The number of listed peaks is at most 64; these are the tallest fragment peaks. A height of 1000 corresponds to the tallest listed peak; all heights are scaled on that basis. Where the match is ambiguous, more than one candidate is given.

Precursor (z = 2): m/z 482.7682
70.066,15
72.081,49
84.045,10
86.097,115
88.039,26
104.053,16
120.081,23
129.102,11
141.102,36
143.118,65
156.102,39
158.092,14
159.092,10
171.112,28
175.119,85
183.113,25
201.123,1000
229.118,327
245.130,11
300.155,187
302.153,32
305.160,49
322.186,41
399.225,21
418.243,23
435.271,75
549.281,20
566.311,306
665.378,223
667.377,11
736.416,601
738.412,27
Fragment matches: 201.123 = a2, 736.416 = y6, 229.118 = b2, 566.311 = y4, 665.378 = y5, 300.155 = b3, 86.097 = immonium L/I, 175.119 = y1, 435.271 = y3, 143.118 = internal-AV-CO, 72.081 = immonium V, 305.160 = y2-NH3, 322.186 = y2, 302.153 = internal-AVM, 171.112 = internal-AV, 88.039 = a1, 418.243 = y3-NH3, 120.081 = immonium F, 399.225 = b4, 549.281 = y4-NH3, 104.053 = immonium M, 158.092 = y1-NH3, 245.130 = internal-ML
Interpretation: DIAVMLFR [99%]
Modifications: none
Calculated monoisotopic mass: 963.5212 Da
Precursor error: +0.7 ppm
Bond coverage: 6 of 7
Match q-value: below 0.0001
Protein's organism: Nezara viridula
Precursor neutral mass: 963.522 Da
Residues the ladder does not order: D1-I2

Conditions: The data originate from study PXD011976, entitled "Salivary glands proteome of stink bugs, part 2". Source organism: Nezara viridula. Recorded for this sample: material: salivary glands; sex and stage: mature female; extract: soluble protein extract, trypsin digest. Proteins were proteolysed with trypsin. Measurements were performed with Q Exactive Plus as the instrument.